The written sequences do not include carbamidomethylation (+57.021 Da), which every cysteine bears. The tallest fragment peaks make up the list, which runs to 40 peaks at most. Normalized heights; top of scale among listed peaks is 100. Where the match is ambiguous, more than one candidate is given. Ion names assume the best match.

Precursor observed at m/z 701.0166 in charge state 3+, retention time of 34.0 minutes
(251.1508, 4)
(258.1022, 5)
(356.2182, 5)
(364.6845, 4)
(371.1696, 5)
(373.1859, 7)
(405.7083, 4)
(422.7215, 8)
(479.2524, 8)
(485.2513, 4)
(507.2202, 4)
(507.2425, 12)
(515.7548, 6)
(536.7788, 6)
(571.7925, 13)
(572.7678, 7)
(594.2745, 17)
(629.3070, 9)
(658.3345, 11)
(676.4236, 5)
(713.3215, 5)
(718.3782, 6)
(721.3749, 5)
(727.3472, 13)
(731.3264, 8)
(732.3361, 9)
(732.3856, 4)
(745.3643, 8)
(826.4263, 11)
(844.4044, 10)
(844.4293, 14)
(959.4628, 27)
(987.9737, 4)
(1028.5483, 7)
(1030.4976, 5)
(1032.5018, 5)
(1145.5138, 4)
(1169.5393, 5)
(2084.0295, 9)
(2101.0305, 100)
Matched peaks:
- 251.1508: int(LH)
- 373.1859: b7 2+
- 422.7215: b8 2+
- 479.2524: y9 2+
- 507.2425: y5
- 515.7548: b10 2+
- 571.7925: y11 2+
- 572.7678: b11 2+
- 594.2745: y6
- 629.3070: b12 2+
- 658.3345: b6
- 713.3215: y7-H2O
- 727.3472: b7-H2O
- 731.3264: y7
- 745.3643: b7
- 826.4263: b8-H2O
- 844.4044: y8
- 844.4293: b8
- 959.4628: b9
- 1030.4976: b10
- 2101.0305: precursor
Best candidate: RGEAPFSVDANLLHSSSEGK
Estimated probability: 0.99
Modifications: none
Error: +2.1 ppm
Matched intensity: 75%
Backbone bonds with an ion: 10 of 19
Organism: Caulobacter vibrioides
Precursor neutral mass: 2100.028 Da
Residues the ladder does not order: R1-F6, S16-K20

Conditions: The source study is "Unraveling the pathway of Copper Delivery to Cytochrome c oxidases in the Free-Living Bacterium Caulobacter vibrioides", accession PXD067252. The sample was obtained from Caulobacter vibrioides NA1000. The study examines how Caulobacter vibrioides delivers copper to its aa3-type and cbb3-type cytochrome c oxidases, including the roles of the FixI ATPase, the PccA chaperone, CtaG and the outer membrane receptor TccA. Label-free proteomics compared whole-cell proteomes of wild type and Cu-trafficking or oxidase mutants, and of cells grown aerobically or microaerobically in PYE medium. Recorded for this sample: strain: NA1000; material: whole cells. Protein cleavage by trypsin. The experiment used timsTOF Pro as its mass spectrometer.